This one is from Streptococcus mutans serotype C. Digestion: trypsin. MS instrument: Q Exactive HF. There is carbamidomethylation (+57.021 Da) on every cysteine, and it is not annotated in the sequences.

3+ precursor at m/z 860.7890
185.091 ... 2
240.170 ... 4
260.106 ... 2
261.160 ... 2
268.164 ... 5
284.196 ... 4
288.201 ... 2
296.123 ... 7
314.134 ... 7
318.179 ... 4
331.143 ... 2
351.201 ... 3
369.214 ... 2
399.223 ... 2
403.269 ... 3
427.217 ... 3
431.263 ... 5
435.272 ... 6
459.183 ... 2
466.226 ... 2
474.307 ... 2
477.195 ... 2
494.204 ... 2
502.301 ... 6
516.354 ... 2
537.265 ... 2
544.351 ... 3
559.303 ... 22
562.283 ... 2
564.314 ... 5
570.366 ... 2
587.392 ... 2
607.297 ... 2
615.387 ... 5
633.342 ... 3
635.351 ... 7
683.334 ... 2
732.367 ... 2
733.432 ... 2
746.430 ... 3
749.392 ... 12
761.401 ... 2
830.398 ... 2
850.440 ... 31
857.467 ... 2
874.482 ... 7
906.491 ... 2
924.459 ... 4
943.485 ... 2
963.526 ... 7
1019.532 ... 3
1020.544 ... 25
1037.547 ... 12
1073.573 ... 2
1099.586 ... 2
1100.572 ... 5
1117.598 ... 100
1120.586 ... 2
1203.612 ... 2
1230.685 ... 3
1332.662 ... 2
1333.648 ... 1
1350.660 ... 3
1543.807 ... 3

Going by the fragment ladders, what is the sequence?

The precursor, m/z 860.7890 with charge state 3+, has neutral mass 2579.345 Da.

y series, read from the C-terminus, beginning at water plus a proton (19.018):
y2 288.201: +269.183 = a gap that fits L/I + R (order open)
y3 435.272: +147.071 = F
y4 564.314: +129.042 = E
y5 635.351: +71.037 = A
y6 749.392: +114.041 = N
y7 850.440: +101.048 = T
y8 963.526: +113.086 = L/I
y9 1020.544: +57.018 = G
y10 1117.598: +97.054 = P
y11 1230.685: +113.087 = L/I
y? 1543.807: +313.122 = a gap (residues unknown)
The last y ion falls 1036.55 short of MH+, which corresponds to a gap (residues unknown)

b ions in order from the N-terminus, measured from a proton (1.007):
b? 284.196: +283.189 = a gap (residues unknown)
b? 431.263: +147.067 = F
b? 544.351: +113.088 = L/I
b? 615.387: +71.036 = A
b? 746.430: +131.043 = M
b? 874.482: +128.052 = Q
b? 1037.547: +163.065 = Y
b? 1350.660: +313.113 = a gap (residues unknown)

That gives [gap 283.189]FLAMQY[gap 313.113]LPGLTNAEF[gap 269.183]; these steps do not settle the rest. Read L as L or I.

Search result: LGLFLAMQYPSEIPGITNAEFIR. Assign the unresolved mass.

283.189 = LGL (calculated 283.190)
313.113 = PSE (calculated 313.127)
269.183 = IR (calculated 269.185)
Whole peptide: calculated 2579.346 Da, measured 2579.345.

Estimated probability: 99%
Peak assignments: int(PS) at 185.091, int(MQ) at 260.106, int(LF) at 261.160, int(IPG) at 268.164, b3 at 284.196, y2 at 288.201, int(PSE-H2O) at 296.123, int(PSE) at 314.134, y5++ at 318.179, int(AMQ) at 331.143, int(PGIT) at 369.214, a4 at 403.269, int(PSEI) at 427.217, b4 at 431.263, y3 at 435.272, int(YPSE) at 477.195, int(AMQY) at 494.204, a5 at 516.354, b5 at 544.351, y10++ at 559.303, y4 at 564.314, a6 at 587.392, b6 at 615.387, y5 at 635.351, y6-NH3 at 732.367, b7 at 746.430, y6 at 749.392, y7 at 850.440, b8-NH3 at 857.467, b8 at 874.482, y8 at 963.526, b9-H2O at 1019.532, y9 at 1020.544, b9 at 1037.547, y10-H2O at 1099.586, y10-NH3 at 1100.572, y10 at 1117.598, b11-H2O at 1203.612, y11 at 1230.685, b12-H2O at 1332.662, b12-NH3 at 1333.648, b12 at 1350.660, y14 at 1543.807